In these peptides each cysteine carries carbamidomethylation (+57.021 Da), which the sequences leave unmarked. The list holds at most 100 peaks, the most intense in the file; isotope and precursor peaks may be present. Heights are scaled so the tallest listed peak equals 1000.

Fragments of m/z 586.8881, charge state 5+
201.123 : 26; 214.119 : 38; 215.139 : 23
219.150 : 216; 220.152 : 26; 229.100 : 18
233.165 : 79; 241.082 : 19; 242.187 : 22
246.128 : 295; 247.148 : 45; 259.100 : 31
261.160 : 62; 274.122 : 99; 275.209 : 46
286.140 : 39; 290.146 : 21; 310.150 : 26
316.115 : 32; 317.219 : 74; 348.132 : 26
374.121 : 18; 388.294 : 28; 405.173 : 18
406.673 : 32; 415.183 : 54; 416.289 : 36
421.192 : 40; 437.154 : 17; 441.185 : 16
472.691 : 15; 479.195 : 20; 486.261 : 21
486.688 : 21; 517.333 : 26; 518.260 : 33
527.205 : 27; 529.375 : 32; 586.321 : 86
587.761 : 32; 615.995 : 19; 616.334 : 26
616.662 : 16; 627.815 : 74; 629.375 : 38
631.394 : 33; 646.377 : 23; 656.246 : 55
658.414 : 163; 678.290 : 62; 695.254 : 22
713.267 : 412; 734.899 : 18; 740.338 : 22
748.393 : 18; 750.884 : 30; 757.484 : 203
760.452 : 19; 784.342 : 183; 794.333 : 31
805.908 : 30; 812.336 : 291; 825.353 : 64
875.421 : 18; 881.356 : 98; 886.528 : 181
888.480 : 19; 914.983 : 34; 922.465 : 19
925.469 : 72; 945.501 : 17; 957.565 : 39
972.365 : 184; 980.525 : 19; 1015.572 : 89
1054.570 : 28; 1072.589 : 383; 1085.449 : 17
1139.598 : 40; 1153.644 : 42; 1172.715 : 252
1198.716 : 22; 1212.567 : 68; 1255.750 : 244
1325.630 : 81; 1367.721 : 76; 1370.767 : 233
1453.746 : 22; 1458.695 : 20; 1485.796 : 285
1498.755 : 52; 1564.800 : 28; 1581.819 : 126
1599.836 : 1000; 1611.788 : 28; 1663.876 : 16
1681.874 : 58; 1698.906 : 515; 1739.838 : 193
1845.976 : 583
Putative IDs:
  TAHGCEGVCIFVNDDGSRPVLEELKK, probability 0.99
Modifications: only the fixed ones
Calculated mass: 2929.4062 Da
Error: -0.7 ppm
Share of listed intensity explained: 59%
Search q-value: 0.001
Order not shown by the fragments: T1-H3, G4-C5, S17-L21
Fragment ions:
214.119 internal VN
233.165 internal IF-CO
242.187 internal LK
246.128 internal CI-CO
261.160 internal IF
274.122 internal CI
275.209 y2
286.140 internal EGV
310.150 b3
348.132 b7-H2O^2
388.294 y3
406.673 b8^2
421.192 internal CIF
486.688 b9^2
517.333 y4
527.205 b5
615.995 y16^3
616.334 y16^3 iso1
646.377 y5
656.246 b6
695.254 b7-H2O
713.267 b7
784.342 a8
794.333 b8-H2O
812.336 b8
914.983 y16-NH3^2
972.365 b9
1085.449 b10
1198.716 y10
1255.750 y11
1370.767 y12
1485.796 y13
1581.819 y14-H2O
1599.836 y14
1681.874 y15-NH3
1698.906 y15
1845.976 y16

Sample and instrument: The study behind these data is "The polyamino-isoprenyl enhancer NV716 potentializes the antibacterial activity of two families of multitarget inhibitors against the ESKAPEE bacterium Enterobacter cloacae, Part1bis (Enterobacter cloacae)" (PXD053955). The sample comes from Enterobacter cloacae. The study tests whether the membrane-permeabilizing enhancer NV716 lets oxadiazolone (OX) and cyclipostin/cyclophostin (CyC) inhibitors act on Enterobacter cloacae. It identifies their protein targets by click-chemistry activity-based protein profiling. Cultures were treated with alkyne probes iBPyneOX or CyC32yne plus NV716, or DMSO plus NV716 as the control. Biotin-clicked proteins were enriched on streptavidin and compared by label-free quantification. The sample: strain: ATCC 23355; material: cell lysate; extract: streptavidin enrichment of click-labelled proteins. The proteins underwent trypsin digestion. Measured on Q Exactive Plus. Processing: isotope clusters collapsed and converted to charge 1; other peaks left as measured.